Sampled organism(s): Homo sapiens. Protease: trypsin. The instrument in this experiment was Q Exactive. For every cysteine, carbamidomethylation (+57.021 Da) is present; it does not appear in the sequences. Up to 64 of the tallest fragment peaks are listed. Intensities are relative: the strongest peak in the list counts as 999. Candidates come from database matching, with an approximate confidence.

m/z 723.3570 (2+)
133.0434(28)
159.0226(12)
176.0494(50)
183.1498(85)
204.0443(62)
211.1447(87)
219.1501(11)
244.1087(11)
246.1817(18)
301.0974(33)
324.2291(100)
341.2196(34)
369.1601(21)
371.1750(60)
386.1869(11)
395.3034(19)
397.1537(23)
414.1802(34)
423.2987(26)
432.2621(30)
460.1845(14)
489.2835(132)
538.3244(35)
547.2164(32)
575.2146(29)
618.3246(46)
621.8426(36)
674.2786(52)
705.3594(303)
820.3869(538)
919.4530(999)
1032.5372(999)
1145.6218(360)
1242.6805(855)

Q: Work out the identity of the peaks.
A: imm C(cam) = 133.0434 | a1 = 176.0494 | int PL-CO = 183.1498 | b1 = 204.0443 | int PL = 211.1447 | int GW = 244.1087 | y2 = 246.1817 | b2 = 301.0974 | int PLL = 324.2291 | a3 = 386.1869 | b3 = 414.1802 | int PLLV = 423.2987 | y3 = 432.2621 | int SEGW = 460.1845 | y4 = 489.2835 | int PLLVD = 538.3244 | y5 = 618.3246 | y11++ = 621.8426 | y6 = 705.3594 | y7 = 820.3869 | y8 = 919.4530 | y9 = 1032.5372 | y10 = 1145.6218 | y11 = 1242.6805

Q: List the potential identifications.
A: (+43.01)-CPLLVDSEGWVK
Conf.: 90%